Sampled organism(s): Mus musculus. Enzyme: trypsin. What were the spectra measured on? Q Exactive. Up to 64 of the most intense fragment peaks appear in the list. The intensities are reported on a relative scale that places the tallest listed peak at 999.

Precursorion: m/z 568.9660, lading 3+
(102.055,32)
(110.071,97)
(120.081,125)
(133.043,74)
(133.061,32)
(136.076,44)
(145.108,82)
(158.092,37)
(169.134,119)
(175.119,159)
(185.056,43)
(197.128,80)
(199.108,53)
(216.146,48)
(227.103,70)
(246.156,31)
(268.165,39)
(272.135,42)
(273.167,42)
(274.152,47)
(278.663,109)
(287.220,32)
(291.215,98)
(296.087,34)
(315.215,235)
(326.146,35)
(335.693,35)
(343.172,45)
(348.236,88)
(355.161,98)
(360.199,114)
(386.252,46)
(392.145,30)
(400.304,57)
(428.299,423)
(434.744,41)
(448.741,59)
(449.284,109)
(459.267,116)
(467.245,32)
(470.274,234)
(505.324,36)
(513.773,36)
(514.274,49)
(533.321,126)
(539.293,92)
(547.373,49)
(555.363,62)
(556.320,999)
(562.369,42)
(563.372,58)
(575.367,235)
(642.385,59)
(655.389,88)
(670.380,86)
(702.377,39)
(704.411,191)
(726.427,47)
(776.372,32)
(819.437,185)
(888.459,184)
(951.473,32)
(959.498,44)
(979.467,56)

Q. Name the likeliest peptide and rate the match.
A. (+144.10)-AVIFEDC(+57.02)AVPVANR (confidence 99%)

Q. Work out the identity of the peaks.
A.
m/z 102.055: imm(E)
m/z 120.081: imm(F)
m/z 133.043: imm(C(cam))
m/z 145.108: intact tag
m/z 158.092: y1-NH3
m/z 169.134: VP-CO internal
m/z 175.119: y1
m/z 197.128: VP internal
m/z 216.146: b1
m/z 268.165: AVP internal
m/z 272.135: y2-NH3
m/z 278.663: y5(2+)
m/z 287.220: a2
m/z 315.215: b2
m/z 343.172: y3-NH3
m/z 360.199: y3
m/z 392.145: FED internal
m/z 400.304: a3
m/z 428.299: b3
m/z 459.267: y4
m/z 539.293: y5-NH3
m/z 547.373: a4
m/z 556.320: y5
m/z 575.367: b4
m/z 655.389: y6
m/z 704.411: b5
m/z 726.427: y7
m/z 819.437: b6
m/z 951.473: a7
m/z 979.467: b7

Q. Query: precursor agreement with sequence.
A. Computed m/z 568.9668, giving -1.5 ppm error.

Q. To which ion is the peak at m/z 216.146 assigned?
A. The peak at m/z 216.146 is b1: the first residue (A), charge 1+.

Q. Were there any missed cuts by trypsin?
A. Missed cleavages: none.